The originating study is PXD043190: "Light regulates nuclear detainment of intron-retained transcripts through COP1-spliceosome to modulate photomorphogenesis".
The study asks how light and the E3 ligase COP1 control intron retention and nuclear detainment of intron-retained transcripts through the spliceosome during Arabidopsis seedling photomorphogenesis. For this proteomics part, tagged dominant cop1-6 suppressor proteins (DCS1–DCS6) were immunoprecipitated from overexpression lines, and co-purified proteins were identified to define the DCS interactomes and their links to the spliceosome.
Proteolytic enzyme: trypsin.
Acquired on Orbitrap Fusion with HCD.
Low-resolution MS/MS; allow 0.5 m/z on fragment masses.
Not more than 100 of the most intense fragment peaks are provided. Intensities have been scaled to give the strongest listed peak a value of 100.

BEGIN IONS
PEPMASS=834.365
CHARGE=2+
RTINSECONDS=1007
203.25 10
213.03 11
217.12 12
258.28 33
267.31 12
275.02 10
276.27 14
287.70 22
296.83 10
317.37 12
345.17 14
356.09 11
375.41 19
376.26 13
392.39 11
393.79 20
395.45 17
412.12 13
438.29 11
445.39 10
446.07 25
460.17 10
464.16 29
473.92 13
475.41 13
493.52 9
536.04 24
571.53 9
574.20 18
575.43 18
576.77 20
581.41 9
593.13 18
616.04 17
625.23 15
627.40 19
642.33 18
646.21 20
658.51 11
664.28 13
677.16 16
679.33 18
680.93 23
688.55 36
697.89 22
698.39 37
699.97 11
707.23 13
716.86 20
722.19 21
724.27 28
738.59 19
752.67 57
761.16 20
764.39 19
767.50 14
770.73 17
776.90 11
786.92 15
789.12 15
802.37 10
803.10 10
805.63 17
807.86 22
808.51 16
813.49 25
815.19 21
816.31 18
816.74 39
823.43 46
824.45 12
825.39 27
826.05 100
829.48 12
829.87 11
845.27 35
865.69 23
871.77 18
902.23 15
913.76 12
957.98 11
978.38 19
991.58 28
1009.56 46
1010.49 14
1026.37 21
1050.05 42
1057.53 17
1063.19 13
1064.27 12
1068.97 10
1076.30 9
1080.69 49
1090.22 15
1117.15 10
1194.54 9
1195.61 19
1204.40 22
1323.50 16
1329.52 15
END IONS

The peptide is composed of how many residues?
15 residues long.

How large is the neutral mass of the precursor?
Computed: 1666.715 Da. Method: (m/z − 1.00728) × 2.

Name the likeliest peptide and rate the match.
KSEENAGETEESTEK
Posterior probability: 0.99
Close rivals: none found

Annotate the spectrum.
[(276.27, "y2"), (345.17, "b3"), (446.07, "a4 or y4-H2O"), (464.16, "y4"), (593.13, "y5"), (642.33, "b6-NH3"), (698.39, "b7-H2O"), (722.19, "y6"), (823.43, "y7"), (824.45, "y7 M+1"), (825.39, "prec-H2O²⁺"), (845.27, "b8"), (1009.56, "y9"), (1010.49, "y9 M+1"), (1080.69, "y10"), (1194.54, "y11"), (1204.40, "b11"), (1323.50, "y12")]

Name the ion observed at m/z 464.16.
The m/z 464.16 peak is y4, meaning the last 4 residues (STEK), charge 1+.

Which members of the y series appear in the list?
y2, y4, y5, y6, y7, y9, y10, y11 and y12.

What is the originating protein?
Probable methyltransferase PMT24 (At1g29470, Q6NPR7), residues 182 to 196; number of other genes with the same peptide: 3.

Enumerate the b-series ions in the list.
b3, b8 and b11.